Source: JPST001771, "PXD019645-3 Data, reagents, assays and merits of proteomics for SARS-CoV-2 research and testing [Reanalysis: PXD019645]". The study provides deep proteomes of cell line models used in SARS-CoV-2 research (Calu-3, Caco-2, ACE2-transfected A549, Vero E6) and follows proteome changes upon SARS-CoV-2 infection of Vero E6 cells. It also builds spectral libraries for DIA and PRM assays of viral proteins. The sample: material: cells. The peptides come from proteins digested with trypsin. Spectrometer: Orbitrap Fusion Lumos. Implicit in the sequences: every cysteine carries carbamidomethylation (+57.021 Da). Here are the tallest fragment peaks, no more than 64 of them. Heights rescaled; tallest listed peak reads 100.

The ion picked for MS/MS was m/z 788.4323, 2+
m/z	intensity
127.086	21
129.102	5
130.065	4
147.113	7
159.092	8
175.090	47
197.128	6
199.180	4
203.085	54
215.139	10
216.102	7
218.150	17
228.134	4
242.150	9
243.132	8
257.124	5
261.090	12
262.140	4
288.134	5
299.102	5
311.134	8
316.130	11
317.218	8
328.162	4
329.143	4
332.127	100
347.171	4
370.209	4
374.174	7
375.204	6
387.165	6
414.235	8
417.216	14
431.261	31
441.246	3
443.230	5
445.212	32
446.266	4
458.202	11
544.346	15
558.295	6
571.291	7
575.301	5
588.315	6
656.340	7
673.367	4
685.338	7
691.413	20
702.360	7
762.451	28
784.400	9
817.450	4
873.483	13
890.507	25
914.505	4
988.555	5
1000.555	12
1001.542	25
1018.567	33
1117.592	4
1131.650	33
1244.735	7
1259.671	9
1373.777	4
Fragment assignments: 129.102 (y_1-H2O) | 147.113 (y_1) | 175.090 (a_2) | 203.085 (b_2) | 215.139 (int(EI-CO)) | 218.150 (y_2) | 228.134 (int(IN)) | 242.150 (int(IQ)) | 243.132 (int(EI)) | 257.124 (int(QQ)) | 261.090 (int(ME)) | 317.218 (y_3) | 328.162 (int(QQA)) | 332.127 (b_3) | 347.171 (int(QAF)) | 370.209 (int(IQQ)) | 374.174 (int(MEI)) | 375.204 (int(FIN)) | 414.235 (y_4-NH3) | 417.216 (a_4) | 431.261 (y_4) | 441.246 (int(IQQA)) | 445.212 (b_4) | 544.346 (y_5) | 558.295 (b_5) | 691.413 (y_6) | 762.451 (y_7) | 873.483 (y_8-NH3) | 890.507 (y_8) | 1001.542 (y_9-NH3) | 1018.567 (y_9) | 1131.650 (y_10) | 1244.735 (y_11) | 1373.777 (y_12)
Peptide: AMEIIQQAFINVAK (prob. 99%)
PTMs: none
Elemental formula: C71H118N18O20S
Share of listed intensity explained: 75%
Bonds covered: 12 of 13
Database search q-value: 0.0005
Measured neutral mass: 1574.850 Da